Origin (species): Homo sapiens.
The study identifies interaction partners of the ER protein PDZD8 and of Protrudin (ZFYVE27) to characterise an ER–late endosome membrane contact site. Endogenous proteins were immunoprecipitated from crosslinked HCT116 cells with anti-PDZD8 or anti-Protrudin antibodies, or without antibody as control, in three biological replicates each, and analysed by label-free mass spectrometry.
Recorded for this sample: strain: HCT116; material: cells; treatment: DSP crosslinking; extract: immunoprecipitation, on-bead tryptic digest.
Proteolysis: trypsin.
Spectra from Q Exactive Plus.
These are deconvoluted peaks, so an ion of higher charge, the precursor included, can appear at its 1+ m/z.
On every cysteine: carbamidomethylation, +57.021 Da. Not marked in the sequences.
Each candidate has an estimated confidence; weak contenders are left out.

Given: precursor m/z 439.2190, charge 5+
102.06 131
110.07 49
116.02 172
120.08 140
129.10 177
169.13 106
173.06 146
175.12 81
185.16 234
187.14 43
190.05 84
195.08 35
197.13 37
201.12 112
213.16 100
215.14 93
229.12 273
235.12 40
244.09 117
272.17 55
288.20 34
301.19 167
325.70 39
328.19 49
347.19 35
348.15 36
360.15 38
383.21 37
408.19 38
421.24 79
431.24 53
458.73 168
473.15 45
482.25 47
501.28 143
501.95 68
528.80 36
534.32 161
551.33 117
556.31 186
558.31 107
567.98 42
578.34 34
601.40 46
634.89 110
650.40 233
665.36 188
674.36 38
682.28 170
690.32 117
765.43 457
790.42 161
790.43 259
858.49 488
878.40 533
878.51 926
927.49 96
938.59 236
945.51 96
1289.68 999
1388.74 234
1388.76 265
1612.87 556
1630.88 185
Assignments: y1 = 175.12; y2 = 272.17; y5 = 556.31; y6^2 = 347.19; y7 = 790.43; y8 = 927.49; y11 = 1289.68; y12 = 1388.76; y13^3 = 501.28; y14 = 1630.88; y15^3 = 567.98; b2 = 173.06; b3 = 244.09; y14-H2O = 1612.87; b5-H2O = 473.15; imm E = 102.06; imm H = 110.07; imm F = 120.08
Leading candidate: DGASCAELVSFKHPHVANPR - secure
Molecular formula: C94H146N30O29S
Precursor error: -0.3 ppm
Share of listed intensity explained: 34%
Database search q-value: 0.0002
From protein: PCI domain-containing protein 2 (PCID2, Q5JVF3)
Observed mass: 2191.059 Da